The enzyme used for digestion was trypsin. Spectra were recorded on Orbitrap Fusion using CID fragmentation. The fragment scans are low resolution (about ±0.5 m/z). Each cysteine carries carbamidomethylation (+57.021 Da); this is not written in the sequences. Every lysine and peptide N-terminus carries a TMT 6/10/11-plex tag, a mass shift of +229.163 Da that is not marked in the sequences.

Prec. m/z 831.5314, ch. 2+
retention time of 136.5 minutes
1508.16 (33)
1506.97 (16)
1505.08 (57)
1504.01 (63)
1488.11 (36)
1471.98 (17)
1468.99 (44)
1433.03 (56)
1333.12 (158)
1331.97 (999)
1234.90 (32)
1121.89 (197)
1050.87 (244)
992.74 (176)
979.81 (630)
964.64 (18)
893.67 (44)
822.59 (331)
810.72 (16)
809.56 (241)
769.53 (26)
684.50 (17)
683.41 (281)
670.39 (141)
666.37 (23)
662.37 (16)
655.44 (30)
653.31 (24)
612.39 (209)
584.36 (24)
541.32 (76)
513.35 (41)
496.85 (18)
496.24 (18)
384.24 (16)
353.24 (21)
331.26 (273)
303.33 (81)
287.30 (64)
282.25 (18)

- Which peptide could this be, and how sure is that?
  TPIAAPLVPTALLR
P(correct): 99%

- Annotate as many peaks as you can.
  y6+ 670.39; y7+ 769.53; y9+ 979.81; y10+ 1050.87; y11+ 1121.89; y12+ 1234.90; y13+ 1331.97; b1+ 331.26; b3+ 541.32; b4+ 612.39; b5+ 683.41; b7+ 893.67; b8+ 992.74; b13+ 1488.11; y6-NH3+ 653.31; a1+ 303.33; a3+ 513.35; a4+ 584.36; a5+ 655.44; precursor-H2O++ 822.59; b5+ isotope 684.50; y13+ isotope 1333.12

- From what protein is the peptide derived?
  Uncharacterized protein (PAPYR_4028, A0ABQ8UL78), residues 218 to 231.